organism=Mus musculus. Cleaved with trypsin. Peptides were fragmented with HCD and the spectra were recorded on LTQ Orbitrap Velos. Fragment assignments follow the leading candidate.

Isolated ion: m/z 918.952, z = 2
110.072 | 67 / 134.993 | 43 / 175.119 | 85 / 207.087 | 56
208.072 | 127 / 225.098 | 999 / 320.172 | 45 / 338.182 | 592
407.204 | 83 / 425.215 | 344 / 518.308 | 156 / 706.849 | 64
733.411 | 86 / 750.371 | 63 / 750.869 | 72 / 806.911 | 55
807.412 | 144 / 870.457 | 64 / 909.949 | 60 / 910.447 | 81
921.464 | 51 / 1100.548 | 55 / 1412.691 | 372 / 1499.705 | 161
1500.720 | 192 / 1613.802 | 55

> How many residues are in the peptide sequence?
Length: 16 residues.

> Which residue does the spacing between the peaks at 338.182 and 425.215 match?
The residue matching the gap of 87.033 is serine (S), residue mass 87.032.

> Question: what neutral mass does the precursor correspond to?
The value is 1835.889 Da, the product of (m/z − 1.00728) and 2.

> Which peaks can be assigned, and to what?
110.072 (immonium H), 175.119 (y1), 207.087 (b2-H2O), 225.098 (b2), 320.172 (b3-H2O), 338.182 (b3), 407.204 (b4-H2O), 425.215 (b4), 518.308 (y4), 706.849 (y12++), 750.371 (y13++), 750.869 (y13++ M+1), 806.911 (y14++), 870.457 (y7), 909.949 (precursor-H2O++), 910.447 (precursor-NH3++), 1100.548 (y9), 1412.691 (y12)

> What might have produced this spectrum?
SHLSPSQTEHSQPFVR
Assignment confidence: very high, 99%